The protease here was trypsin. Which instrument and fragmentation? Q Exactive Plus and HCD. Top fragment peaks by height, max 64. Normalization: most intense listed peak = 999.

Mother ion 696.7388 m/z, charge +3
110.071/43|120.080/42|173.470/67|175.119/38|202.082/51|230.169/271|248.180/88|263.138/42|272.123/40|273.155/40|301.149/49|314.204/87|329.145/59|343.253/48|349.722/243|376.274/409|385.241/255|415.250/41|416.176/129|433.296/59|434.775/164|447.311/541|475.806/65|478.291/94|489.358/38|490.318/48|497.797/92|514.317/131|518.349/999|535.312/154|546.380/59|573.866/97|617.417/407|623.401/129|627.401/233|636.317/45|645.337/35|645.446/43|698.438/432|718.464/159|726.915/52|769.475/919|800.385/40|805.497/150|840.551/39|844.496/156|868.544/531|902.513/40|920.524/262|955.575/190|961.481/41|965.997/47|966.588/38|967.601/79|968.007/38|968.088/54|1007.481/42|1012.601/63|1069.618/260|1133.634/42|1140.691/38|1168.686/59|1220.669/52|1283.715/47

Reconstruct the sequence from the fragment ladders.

The 3+ precursor at m/z 696.7388 corresponds to a neutral mass of 2087.195 Da.

Reading the y ions from the C-terminus, with water plus a proton (19.018) as the start:
y1 376.274: +357.256 = K(+229.16)
y2 447.311: +71.037 = A
y3 518.349: +71.038 = A
y4 617.417: +99.068 = V
y5 718.464: +101.047 = T
y6 805.497: +87.033 = S
y7 920.524: +115.027 = D
y 1133.634: +213.110 = a gap that may be G + R, or N + V (this step gives no order)
y 1220.669: +87.035 = S
What is left from the last y ion to MH+: 867.53 = a gap of unknown composition

From the N-terminus, the b series, with one proton (1.007) as its origin:
b2 415.250: +414.243 = a gap that may be A + N, or G + Q, after taking off the terminal +229.16 (this step gives no order)
b3 514.317: +99.067 = V
b4 627.401: +113.084 = L/I
b5 698.438: +71.037 = A
b6 769.475: +71.037 = A
b7 868.544: +99.069 = V
b8 955.575: +87.031 = S
b9 1012.601: +57.026 = G
b10 1069.618: +57.017 = G
b11 1168.686: +99.068 = V
b12 1283.715: +115.029 = D

From these steps alone: {414.243}VLAAVSGGVDSTVAAK[TMT6plex]. L is written for L/I.

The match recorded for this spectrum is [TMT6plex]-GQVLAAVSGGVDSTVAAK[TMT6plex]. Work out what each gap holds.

The gap of 414.243 is [TMT6plex]-GQ, calculated 414.243.
Total: 2087.199 Da calculated, 2087.195 Da from the precursor.

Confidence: 99%
Fragment assignments: 202.082: internal SGG; 230.169: tag ion; 272.123: internal GVD; 301.149: internal VSGG; 329.145: internal GGVD; 376.274: y1; 415.250: b2; 447.311: y2; 514.317: b3; 518.349: y3; 617.417: y4; 627.401: b4; 698.438: b5; 718.464: y5; 769.475: b6; 805.497: y6; 840.551: a7; 868.544: b7; 902.513: y7-H2O; 920.524: y7; 955.575: b8; 1012.601: b9; 1069.618: b10; 1133.634: y10; 1140.691: a11; 1168.686: b11; 1220.669: y11; 1283.715: b12